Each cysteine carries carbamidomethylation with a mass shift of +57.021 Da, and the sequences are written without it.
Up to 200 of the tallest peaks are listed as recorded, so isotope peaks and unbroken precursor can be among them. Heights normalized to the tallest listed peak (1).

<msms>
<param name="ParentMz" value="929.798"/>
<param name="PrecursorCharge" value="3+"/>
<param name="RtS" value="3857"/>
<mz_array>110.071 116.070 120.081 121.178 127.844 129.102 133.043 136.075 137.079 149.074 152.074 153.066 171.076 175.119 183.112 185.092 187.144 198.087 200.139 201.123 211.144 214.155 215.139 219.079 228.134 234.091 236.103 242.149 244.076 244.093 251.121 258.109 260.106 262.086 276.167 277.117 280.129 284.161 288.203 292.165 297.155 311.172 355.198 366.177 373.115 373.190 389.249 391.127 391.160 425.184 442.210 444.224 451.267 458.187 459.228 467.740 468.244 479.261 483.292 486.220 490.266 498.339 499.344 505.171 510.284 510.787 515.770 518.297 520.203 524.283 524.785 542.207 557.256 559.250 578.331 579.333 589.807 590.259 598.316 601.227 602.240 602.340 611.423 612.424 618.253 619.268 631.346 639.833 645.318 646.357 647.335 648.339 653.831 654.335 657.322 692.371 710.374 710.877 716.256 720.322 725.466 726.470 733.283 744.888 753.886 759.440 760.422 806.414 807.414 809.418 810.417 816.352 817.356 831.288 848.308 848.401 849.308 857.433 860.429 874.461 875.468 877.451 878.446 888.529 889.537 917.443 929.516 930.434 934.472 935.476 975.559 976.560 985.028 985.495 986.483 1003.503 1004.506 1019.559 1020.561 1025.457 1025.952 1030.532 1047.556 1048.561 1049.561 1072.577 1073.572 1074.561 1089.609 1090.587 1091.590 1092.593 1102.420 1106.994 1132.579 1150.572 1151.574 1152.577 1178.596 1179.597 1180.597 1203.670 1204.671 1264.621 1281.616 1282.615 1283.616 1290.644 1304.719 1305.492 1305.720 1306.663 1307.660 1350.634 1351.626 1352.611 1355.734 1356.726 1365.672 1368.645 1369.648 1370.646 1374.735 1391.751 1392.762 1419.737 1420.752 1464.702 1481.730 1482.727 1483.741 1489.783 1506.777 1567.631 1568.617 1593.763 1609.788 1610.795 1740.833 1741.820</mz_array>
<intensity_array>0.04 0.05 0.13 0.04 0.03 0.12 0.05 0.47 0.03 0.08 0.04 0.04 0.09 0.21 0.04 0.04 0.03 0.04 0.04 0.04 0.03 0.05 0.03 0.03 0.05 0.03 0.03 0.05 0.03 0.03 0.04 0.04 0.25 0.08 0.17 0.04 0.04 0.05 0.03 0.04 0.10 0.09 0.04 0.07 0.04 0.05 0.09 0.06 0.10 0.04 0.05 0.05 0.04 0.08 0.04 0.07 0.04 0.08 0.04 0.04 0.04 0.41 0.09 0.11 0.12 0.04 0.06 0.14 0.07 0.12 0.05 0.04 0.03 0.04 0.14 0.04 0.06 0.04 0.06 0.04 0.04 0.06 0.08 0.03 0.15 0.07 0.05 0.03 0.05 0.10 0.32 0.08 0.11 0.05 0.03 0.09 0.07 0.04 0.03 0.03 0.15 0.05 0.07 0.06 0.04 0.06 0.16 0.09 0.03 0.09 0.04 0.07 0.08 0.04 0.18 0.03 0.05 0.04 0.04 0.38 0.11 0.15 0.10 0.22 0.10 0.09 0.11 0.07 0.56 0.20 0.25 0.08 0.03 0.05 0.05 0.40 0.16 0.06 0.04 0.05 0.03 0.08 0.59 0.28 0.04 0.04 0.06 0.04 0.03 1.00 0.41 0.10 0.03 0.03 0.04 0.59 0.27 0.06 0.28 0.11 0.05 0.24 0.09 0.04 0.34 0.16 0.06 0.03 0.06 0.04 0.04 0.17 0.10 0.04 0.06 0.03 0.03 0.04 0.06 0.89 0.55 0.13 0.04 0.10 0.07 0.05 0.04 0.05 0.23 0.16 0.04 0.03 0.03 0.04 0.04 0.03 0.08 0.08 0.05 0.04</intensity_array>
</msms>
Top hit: LDHLVNNAGIMQISMFENIEEITR
Confidence: firm
Modifications: none | Intensity explained: 57% | Order taken from the database: L1-H3
Identified fragments: H immonium (110.071), F immonium (120.081), y1 (175.119), int IT-CO (187.144), int NI-CO (200.139), a2 (201.123), int QI-CO (214.155), int IT (215.139), int SM (219.079), int NI (228.134), int QI (242.149), int EN (244.093), int MQ (260.106), y2 (276.167), int FE (277.117), b3 (366.177), int IMQ (373.190), y3 (389.249), int FEN (391.160), a4 (451.267), b9-NH3++ (459.228), b9++ (467.740), b9++ M+1 (468.244), b4 (479.261), int ENIE (486.220), b10-NH3++ (515.770), y4 (518.297), b10++ (524.283), b10++ M+1 (524.785), b5 (578.331), b5 M+1 (579.333), b11++ (589.807), b12-NH3++ (645.318), y5 (647.335), y5 M+1 (648.339), b12++ (653.831), b12++ M+1 (654.335), b6 (692.371), b13++ (710.374), b13++ M+1 (710.877), b14-H2O++ (744.888), b14++ (753.886), y6 (760.422), b7 (806.414), b7 M+1 (807.414), y7-NH3 (857.433), b8-NH3 (860.429), y7 (874.461), y7 M+1 (875.468), b8 (877.451), b9-NH3 (917.443), b9 (934.472), b9 M+1 (935.476), y8-H2O (985.495), y8-NH3 (986.483), y8 (1003.503), y8 M+1 (1004.506), a10 (1019.559), a10 M+1 (1020.561), b10-NH3 (1030.532), b10 (1047.556), b10 M+1 (1048.561), b10 M+2 (1049.561), y9 (1150.572), y9 M+1 (1151.574), y9 M+2 (1152.577), b11 (1178.596), b11 M+1 (1179.597), b11 M+2 (1180.597), y10 (1281.616), y10 M+1 (1282.615), y10 M+2 (1283.616), b12 (1306.663), b12 M+1 (1307.660), y11-H2O (1350.634), y11-NH3 (1351.626), y11 (1368.645), y11 M+1 (1369.648), y11 M+2 (1370.646), a13 (1391.751), a13 M+1 (1392.762), b13 (1419.737), b13 M+1 (1420.752), y12-NH3 (1464.702), y12 (1481.730), y12 M+1 (1482.727), y12 M+2 (1483.741), b14 (1506.777), y13 (1609.788), y13 M+1 (1610.795), y14 (1740.833)
Likely interfering peptide: CTENLDDPSSADVYKPSLGYISTLNSYNLPILR [z=4] - b2 (262.086), y2 (288.203), b3 (391.127), y4 (498.339), b4 (505.171), y5 (611.423), b5 (618.253), y6 (725.466), b6 (733.283), b7 (848.308), y7 (888.529), y8 (975.559), y9 (1089.609), b12 (1305.492)

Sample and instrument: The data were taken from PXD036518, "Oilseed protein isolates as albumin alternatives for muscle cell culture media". The sample: organism: Brassica napus; material: rapeseed protein isolate; extract: alkaline extraction, acid precipitation, soluble at pH 7.2, ultrafiltration 3 kDa. Digested with trypsin. Instrument: Orbitrap Exploris 480, HCD.